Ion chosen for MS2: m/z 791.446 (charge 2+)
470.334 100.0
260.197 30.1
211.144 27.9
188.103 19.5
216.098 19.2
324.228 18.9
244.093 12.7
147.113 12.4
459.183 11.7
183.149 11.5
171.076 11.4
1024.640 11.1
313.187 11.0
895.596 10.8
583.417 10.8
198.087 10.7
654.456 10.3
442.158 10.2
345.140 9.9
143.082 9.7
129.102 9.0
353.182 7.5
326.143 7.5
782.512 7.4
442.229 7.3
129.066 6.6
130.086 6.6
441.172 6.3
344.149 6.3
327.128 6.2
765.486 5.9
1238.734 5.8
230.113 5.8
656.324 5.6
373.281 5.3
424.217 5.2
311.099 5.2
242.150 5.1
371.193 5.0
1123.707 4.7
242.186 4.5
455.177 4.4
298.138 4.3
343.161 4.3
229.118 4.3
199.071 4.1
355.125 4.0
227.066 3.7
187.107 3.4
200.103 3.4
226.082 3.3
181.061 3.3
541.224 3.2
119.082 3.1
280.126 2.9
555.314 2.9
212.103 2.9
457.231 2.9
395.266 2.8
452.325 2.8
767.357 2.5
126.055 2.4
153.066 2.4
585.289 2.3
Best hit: NTQDVELQALPLLK (near certain, 99%)
Modifications: none | Backbone bonds with an ion: 12 of 13 | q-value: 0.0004 | Residues the ladder does not order: N1-T2
Peak assignments: {"129.102": "y_1-18", "130.086": "y_1-17", "147.113": "y_1", "183.149": "LP-28 internal", "188.103": "a_2", "198.087": "b_2-18", "199.071": "b_2-17", "200.103": "QA internal", "211.144": "LP internal", "212.103": "TQ-18 internal", "216.098": "b_2", "229.118": "VE internal", "230.113": "TQ internal", "242.150": "LQ internal", "242.186": "y_2-18", "244.093": "QD internal", "260.197": "y_2", "313.187": "LQA internal", "324.228": "LPL internal", "326.143": "b_3-18", "327.128": "b_3-17", "343.161": "QDV internal", "345.140": "TQD internal", "353.182": "ELQ-18 internal", "371.193": "ELQ internal", "373.281": "y_3", "395.266": "ALPL internal", "441.172": "b_4-18", "442.158": "b_4-17", "442.229": "ELQA internal", "452.325": "y_4-18", "457.231": "DVEL internal", "459.183": "b_4", "470.334": "y_4", "541.224": "b_5-17", "583.417": "y_5", "654.456": "y_6", "765.486": "y_7-17", "782.512": "y_7", "895.596": "y_8", "1024.640": "y_9", "1123.707": "y_10", "1238.734": "y_11"}

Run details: Species listed for the study: Spodoptera frugiperda and Trichoplusia ni. The sample: strain: Sf21; material: cells; extract: tryptic peptides, high pH reversed-phase prefractionated; method: MaxQuant Andromeda peak list, HCD FTMS. Proteins were proteolysed with trypsin. Where isotope peaks gave a fragment's charge, it was converted to its singly charged m/z.